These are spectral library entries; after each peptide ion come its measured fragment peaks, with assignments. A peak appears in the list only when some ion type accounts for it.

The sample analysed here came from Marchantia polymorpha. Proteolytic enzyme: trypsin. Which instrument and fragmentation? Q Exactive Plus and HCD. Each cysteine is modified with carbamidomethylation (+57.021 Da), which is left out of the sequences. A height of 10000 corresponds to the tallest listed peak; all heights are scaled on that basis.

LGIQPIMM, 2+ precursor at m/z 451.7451
101.071 <1915> <immonium Q>; 104.053 <10000> <immonium M>; 143.117 <942> <a2>; 150.058 <9453> <y1>; 171.112 <1438> <b2>; 183.149 <5703> <internal-PI-CO>; 211.143 <4375> <internal-PI>; 217.137 <470> <internal-IM-CO>; 226.117 <428> <internal-QP>; 242.149 <2103> <internal-IQ>
245.131 <651> <internal-IM>; 256.200 <360> <a3>; 281.098 <4709> <y2>; 284.196 <1722> <b3>; 299.171 <1564> <internal-GIQ>; 339.201 <904> <internal-IQP>; 342.183 <1289> <internal-PIM>; 384.260 <360> <a4>; 412.254 <3496> <b4>; 473.224 <241> <y4-H2O>
481.313 <847> <a5>; 491.233 <1261> <y4>; 491.297 <374> <b5-H2O>; 492.280 <786> <b5-NH3>; 509.306 <1317> <b5>; 604.381 <331> <b6-H2O>; 622.393 <1394> <b6>
Estimated probability: 0.99

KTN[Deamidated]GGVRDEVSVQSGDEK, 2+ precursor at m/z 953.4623
129.102 <1230> <y1-H2O>; 147.113 <547> <y1>; 230.150 <452> <b2>; 258.145 <671> <y2-H2O>; 276.154 <2047> <y2>; 345.176 <2412> <b3>; 535.235 <1580> <y5>; 663.294 <1070> <y6>; 762.355 <469> <y7>; 781.375 <10000> <y15²⁺>
807.373 <535> <b16-NH3²⁺>; 815.884 <4881> <b16²⁺>; 829.420 <858> <b8>; 838.887 <6016> <y16²⁺>; 849.393 <646> <y8>; 880.409 <2630> <b17²⁺>; 889.411 <4189> <y17²⁺>; 944.454 <9727> <parent-H2O²⁺>; 1057.515 <559> <b10>; 1077.497 <813> <y10>
1243.624 <824> <b12>; 1371.685 <767> <b13>; 1561.731 <1360> <y15>; 1630.773 <707> <b16>
Estimated probability: 0.99

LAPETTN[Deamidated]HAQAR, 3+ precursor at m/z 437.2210
101.071 <829> <immonium Q>; 102.055 <1225> <immonium E>; 110.071 <2417> <immonium H>; 157.134 <4783> <a2>; 158.092 <760> <y1-NH3>; 175.119 <4316> <y1>; 185.128 <1986> <b2>; 246.157 <1202> <y2>; 291.660 <2903> <y5²⁺>; 349.174 <1603> <y6²⁺>
357.183 <569> <y3-NH3>; 374.213 <1696> <y3>; 375.847 <10000> <y10³⁺>; 399.695 <981> <y7²⁺>; 445.250 <3420> <y4>; 450.220 <3884> <y8²⁺>; 505.736 <3264> <y9-H2O²⁺>; 514.739 <2087> <y9²⁺>; 544.223 <1083> <internal-PETTN[Deamidated]>; 554.262 <614> <y10-H2O²⁺>
563.271 <3044> <y10²⁺>; 582.310 <2217> <y5>; 697.335 <1776> <y6>; 798.381 <1206> <y7>; 899.424 <1631> <y8>
Estimated probability: 0.99